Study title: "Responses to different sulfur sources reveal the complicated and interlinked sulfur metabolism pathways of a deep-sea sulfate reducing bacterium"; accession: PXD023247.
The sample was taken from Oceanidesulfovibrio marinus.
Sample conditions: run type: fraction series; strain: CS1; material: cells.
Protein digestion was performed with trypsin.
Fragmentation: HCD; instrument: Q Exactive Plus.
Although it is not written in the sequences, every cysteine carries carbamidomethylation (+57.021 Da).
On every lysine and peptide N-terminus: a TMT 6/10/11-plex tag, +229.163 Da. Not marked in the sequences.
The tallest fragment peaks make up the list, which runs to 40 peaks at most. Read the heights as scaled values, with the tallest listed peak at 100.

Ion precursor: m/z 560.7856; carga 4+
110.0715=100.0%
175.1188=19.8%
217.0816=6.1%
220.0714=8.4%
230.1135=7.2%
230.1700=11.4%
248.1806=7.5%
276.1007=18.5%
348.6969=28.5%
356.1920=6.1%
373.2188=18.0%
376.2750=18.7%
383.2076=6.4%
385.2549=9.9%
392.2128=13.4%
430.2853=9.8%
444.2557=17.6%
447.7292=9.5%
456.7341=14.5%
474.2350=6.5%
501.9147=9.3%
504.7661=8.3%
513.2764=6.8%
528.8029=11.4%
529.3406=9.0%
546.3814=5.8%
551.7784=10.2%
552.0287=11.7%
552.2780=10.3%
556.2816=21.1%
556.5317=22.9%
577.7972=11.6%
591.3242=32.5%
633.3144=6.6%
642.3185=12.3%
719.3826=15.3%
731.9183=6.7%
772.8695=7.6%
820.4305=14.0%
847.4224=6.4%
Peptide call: TVEHSELEEHTQFAPTR, firm, 99%
Molecular formula: C94[13C]4H151N26[15N]O33
Calculated mass: 2239.1072 Da
Precursor error: +2.7 ppm
Cleavages seen: 13 of 16
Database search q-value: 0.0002
From protein: Metallophosphoesterase family protein (E8L03_15035, A0ABX6NKL4)
Protein's organism: Oceanidesulfovibrio marinus
Observed mass: 2239.113 Da
Order not shown by the fragments: T1-V2, E3-H4, P15-T16
Labelled peaks: [(175.1188, "y1"), (373.2188, "y3"), (444.2557, "y4"), (591.3242, "y5"), (719.3826, "y6"), (820.4305, "y7"), (772.8695, "y13++"), (430.2853, "b2"), (348.6969, "b4++"), (392.2128, "b5++"), (456.7341, "b6++"), (513.2764, "b7++"), (577.7972, "b8++"), (642.3185, "b9++"), (474.2350, "b10+++"), (356.1920, "y3-NH3"), (383.2076, "b5-H2O++"), (447.7292, "b6-H2O++"), (633.3144, "b9-H2O++"), (556.2816, "prec-H2O++++"), (556.5317, "prec-NH3++++"), (217.0816, "internal SE"), (230.1135, "internal TQ"), (110.0715, "H immonium"), (230.1700, "cleaved tag")]